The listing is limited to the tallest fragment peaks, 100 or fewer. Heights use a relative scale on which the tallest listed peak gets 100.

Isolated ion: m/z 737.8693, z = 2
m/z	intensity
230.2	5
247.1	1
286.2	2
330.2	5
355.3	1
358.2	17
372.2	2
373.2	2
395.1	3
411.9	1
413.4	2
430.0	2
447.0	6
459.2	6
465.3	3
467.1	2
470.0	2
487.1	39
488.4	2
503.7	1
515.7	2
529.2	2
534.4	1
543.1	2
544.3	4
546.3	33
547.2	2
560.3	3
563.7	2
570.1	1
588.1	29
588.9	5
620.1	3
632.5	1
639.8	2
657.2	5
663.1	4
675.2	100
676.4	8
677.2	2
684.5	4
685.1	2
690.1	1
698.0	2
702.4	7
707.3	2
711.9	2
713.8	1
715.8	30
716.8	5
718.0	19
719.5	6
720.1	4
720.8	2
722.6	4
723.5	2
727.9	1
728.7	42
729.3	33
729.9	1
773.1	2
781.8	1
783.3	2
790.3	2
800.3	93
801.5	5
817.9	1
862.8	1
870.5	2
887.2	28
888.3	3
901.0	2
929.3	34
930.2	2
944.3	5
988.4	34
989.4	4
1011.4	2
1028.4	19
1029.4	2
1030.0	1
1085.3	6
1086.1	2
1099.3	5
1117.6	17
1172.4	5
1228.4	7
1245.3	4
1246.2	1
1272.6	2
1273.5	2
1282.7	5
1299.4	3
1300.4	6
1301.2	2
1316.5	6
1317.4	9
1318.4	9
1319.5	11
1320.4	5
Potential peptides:
  [+229.1629]-QETPDEVGSQR | very high, 99%
PTMs: a TMT 6/10/11-plex tag on the N-terminus | Formula: C57[13C]4H100N17[15N]O24 | Theoretical neutral mass: 1473.7262 Da | Precursor mass error: -1.5 ppm | Explained intensity: 66% | Bonds covered: 10 of 10 | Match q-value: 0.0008 | Protein: Protein kinase C epsilon type (Prkce, P16054) | Residues: 226-236 | Organism: Mus musculus | Measured neutral mass: 1473.724 Da | Stretches of unproven order: none
Fragment ions:
y(4)	447.0
y(5)	546.3
y(6)	675.2
y(8)	887.2
y(9)	988.4
y(10)	1117.6
b(1)	358.2
b(2)	487.1
b(3)	588.1
b(4)	685.1
b(5)	800.3
b(6)	929.3
b(7)	1028.4
b(8)	1085.3
b(9)	1172.4
b(10)	1300.4
y(5)-NH3	529.2
y(10)-H2O	1099.3
a(1)	330.2
a(2)	459.2
a(3)	560.3
precursor-H2O++	728.7
y(5) M+1	547.2
y(6) M+1	676.4
y(8) M+1	888.3
b(6) M+1	930.2
y(9) M+1	989.4
b(7) M+1	1029.4

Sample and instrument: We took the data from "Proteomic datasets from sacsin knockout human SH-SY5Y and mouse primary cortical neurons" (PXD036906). In terms of species, the sample is from Mus musculus. The peptides come from proteins digested with trypsin. Spectra were acquired by CID fragmentation. The fragment scans are low resolution (about ±0.5 m/z).